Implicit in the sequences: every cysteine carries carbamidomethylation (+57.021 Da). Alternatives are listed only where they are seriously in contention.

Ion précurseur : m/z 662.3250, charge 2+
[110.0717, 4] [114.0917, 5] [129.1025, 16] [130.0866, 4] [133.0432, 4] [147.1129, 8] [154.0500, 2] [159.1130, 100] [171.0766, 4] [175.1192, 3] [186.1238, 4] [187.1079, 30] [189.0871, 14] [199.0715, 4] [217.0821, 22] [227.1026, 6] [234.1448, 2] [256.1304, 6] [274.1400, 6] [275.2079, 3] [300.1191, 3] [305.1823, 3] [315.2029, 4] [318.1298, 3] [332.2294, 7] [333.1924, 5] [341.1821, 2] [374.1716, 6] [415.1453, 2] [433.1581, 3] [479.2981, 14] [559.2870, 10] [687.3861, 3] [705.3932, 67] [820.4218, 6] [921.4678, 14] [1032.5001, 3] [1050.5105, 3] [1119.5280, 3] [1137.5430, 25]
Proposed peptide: SVSETDPEFGKK - 99%
Theoretical neutral mass: 1322.6354 Da; Mass error: +0.0 ppm; Matched intensity: 92%; From protein: SFRICE_015664 (LOC118275335, A0A2H1VEC7); Measured neutral mass: 1322.635 Da; Residues whose order the peaks leave open: S1-V2, P7-E8
Fragment assignments: 129.10 is y1-H2O, 130.09 is y1-NH3, 147.11 is y1, 159.11 is a2, 186.12 is int(GK), 187.11 is b2, 189.09 is int(SE-CO), 199.07 is int(SE-H2O), 217.08 is int(SE), 227.10 is int(PE), 256.13 is b3-H2O, 274.14 is b3, 275.21 is y2, 300.12 is int(SET-H2O), 315.20 is y3-NH3, 318.13 is int(SET), 332.23 is y3, 333.19 is int(FGK), 374.17 is int(PEF), 433.16 is int(SETD), 479.30 is y4, 559.29 is int(PEFGK), 687.39 is y6-H2O, 705.39 is y6, 820.42 is y7, 921.47 is y8, 1032.50 is y9-H2O, 1050.51 is y9, 1119.53 is y10-H2O, 1137.54 is y10

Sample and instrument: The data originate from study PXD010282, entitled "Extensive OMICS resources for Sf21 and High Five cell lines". Organisms in this study: Spodoptera frugiperda and Trichoplusia ni. Recorded for this sample: strain: Sf21; material: cells; extract: tryptic peptides, high pH reversed-phase prefractionated; method: MaxQuant Andromeda peak list, HCD FTMS. Peptides were generated by digestion with trypsin. The software merged each recognised isotope cluster into one peak at charge 1.